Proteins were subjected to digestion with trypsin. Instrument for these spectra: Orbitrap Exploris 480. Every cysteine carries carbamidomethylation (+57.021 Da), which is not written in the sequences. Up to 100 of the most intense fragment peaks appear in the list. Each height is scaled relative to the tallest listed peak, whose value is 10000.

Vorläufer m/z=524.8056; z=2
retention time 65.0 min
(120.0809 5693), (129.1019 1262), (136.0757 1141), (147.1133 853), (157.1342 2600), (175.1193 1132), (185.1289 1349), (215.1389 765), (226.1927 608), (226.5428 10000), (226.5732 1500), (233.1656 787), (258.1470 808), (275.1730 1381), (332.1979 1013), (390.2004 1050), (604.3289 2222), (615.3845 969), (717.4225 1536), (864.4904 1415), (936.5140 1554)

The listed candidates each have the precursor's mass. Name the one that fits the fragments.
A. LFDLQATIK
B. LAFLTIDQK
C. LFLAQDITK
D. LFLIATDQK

The answer is B. Match counts for b and y ions: 1 for A, 8 for B, 2 for C and 3 for D.

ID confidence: 99%
Fragment annotation: 147.1133 is y1 +K | 275.1730 is y2 +Q | 390.2004 is y3 +D | 604.3289 is y5 +TI | 717.4225 is y6 +L | 864.4904 is y7 +F | 185.1289 is b2 +LA | 332.1979 is b3 +F | 129.1019 is y1-H2O | 258.1470 is y2-NH3 | 157.1342 is a2 | 215.1389 is int LT | 120.0809 is imm(F)